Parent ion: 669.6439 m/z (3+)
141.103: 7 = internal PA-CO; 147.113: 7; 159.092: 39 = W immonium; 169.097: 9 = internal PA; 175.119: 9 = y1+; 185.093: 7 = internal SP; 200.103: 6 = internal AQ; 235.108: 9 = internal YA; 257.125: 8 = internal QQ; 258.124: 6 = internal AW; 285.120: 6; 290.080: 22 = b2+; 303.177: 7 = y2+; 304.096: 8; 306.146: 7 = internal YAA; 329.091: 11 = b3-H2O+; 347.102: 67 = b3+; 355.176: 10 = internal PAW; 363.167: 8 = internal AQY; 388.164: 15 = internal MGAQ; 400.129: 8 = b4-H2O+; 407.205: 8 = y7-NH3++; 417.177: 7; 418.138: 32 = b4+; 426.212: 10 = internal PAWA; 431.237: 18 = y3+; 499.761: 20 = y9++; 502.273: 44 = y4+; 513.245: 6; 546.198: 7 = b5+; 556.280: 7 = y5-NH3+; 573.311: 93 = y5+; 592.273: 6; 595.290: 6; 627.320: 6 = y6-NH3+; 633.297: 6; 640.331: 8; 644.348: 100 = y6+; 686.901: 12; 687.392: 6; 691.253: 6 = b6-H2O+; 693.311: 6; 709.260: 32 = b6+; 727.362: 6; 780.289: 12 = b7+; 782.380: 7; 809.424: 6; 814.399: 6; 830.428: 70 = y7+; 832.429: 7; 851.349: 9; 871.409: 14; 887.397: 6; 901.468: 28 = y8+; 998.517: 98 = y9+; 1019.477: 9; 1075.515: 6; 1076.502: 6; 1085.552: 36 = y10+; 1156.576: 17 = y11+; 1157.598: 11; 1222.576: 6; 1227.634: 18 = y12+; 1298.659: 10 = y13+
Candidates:
1. [Carbamyl]-DMGAQYAAASPAWAAAQQR, 99%
Modifications: carbamylation on the N-terminus; Mass error: +1.7 ppm; Backbone bonds with an ion: 17 of 18; Precursor neutral mass: 2005.910 Da

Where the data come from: Sample from Homo sapiens. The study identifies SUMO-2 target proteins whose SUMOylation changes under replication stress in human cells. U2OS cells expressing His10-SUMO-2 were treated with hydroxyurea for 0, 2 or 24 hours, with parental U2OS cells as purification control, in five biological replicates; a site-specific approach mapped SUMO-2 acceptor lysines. The sample: strain: U2OS; treatment: hydroxyurea; time: 24 h; extract: His10-SUMO-2 conjugate purification (denaturing). Digestion: trypsin. Peptides were fragmented with HCD.